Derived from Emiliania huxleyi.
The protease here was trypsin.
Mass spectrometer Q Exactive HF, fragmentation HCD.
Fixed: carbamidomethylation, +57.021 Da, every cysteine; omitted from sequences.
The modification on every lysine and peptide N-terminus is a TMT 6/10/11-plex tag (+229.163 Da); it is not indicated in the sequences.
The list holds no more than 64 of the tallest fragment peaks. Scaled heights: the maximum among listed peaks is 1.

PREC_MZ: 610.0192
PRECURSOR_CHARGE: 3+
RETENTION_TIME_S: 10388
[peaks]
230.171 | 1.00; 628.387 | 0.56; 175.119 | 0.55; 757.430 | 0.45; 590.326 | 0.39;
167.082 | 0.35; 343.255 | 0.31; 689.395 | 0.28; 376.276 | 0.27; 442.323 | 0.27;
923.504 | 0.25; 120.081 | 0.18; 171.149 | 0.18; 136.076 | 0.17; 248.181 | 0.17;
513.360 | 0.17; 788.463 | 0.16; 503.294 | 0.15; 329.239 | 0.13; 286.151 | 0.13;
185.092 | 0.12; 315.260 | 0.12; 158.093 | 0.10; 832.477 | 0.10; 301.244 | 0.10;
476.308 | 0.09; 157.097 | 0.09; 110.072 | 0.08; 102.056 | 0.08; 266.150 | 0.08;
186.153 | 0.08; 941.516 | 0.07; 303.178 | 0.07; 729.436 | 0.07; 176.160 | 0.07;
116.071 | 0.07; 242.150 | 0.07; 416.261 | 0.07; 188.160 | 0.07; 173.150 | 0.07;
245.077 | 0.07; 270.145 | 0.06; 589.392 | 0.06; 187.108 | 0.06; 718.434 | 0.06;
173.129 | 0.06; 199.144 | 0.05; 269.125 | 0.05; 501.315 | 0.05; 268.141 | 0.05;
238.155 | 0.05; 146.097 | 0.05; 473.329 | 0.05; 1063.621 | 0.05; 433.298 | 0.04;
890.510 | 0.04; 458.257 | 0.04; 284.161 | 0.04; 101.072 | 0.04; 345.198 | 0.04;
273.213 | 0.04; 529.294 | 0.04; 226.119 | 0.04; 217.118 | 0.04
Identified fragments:
175.119 → y1 +R
303.178 → y2 +Q
416.261 → y3 +L
503.294 → y4 +S
590.326 → y5 +S
689.395 → y6 +V
345.198 → y6(2+)
788.463 → y7 +V
343.255 → b1 +L
442.323 → b2 +V
513.360 → b3 +A
628.387 → b4 +D
757.430 → b5 +E
941.516 → b7 +PS
158.093 → y1-NH3
286.151 → y2-NH3
923.504 → b7-H2O
315.260 → a1
729.436 → a5
157.097 → internal PS-CO
167.082 → internal PS-H2O
171.149 → internal VV-CO
185.092 → internal PS
187.108 → internal SV
199.144 → internal VV
242.150 → internal LQ
245.077 → internal DE
266.150 → internal PSV-H2O
284.161 → internal PSV
101.072 → immonium Q
102.056 → immonium E
230.171 → whole tag
Call: LVADEPSVVVSSLQR (99%)
Chemical formula: C77[13C]4H139N20[15N]O26
Calculated mass: 1827.0305 Da
Share of listed intensity explained: 72%
Bonds covered: 13 of 14
Precursor neutral mass: 1827.036 Da
Residues the ladder does not order: P6-S7